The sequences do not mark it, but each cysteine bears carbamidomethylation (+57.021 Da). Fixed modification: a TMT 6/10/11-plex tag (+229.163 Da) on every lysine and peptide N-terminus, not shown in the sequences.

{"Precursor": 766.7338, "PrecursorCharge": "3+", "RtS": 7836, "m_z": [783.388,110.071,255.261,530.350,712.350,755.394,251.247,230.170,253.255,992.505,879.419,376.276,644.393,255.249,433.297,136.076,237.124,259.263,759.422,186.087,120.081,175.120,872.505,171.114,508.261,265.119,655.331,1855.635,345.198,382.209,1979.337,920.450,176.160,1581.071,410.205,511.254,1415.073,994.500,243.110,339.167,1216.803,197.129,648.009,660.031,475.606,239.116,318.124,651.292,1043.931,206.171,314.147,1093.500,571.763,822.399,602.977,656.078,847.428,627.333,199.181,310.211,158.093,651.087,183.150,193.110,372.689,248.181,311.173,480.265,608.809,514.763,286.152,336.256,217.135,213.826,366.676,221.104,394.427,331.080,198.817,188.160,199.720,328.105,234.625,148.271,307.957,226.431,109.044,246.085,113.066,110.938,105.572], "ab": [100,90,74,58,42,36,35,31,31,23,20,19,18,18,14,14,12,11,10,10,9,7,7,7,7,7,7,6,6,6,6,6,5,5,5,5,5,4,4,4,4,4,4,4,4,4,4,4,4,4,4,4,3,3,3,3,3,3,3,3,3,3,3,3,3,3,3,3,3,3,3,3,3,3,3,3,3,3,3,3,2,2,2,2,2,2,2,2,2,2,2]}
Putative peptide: DYFGAHTYELLDNPGK
P(correct): 99%
Modified residues: only the fixed ones; Calculated mass: 2297.1734 Da; Backbone bonds with an ion: 13 of 15; Protein: 6-phosphogluconate dehydrogenase, decarboxylating (MGAL_10B021916, A0A8B6H4C2); Residues: 494-509; Taxon: Mytilus galloprovincialis; Measured neutral mass: 2297.180 Da
Interpreted peaks:
mz,ion
110.071,H immonium
120.081,F immonium
136.076,Y immonium
221.104,internal HT-H2O
230.170,cleaved tag
237.124,internal TY-CO
239.116,internal HT
265.119,internal TY
345.198,b1
376.276,y1
433.297,y2
480.265,a2
508.261,b2
511.254,b7^2
530.350,y3
627.333,a3
644.393,y4
655.331,b3
712.350,b4
755.394,a5
759.422,y5
783.388,b5
872.505,y6
920.450,b6

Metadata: The sample analysed here came from Mytilus galloprovincialis. Recorded for this sample: run type: fraction series; material: hemocytes; tmt mix: 5 control and 5 Vibrio splendidus infected pools; fraction: high pH fraction 6. Digestion protease: trypsin. Spectrometer: LTQ Orbitrap Elite.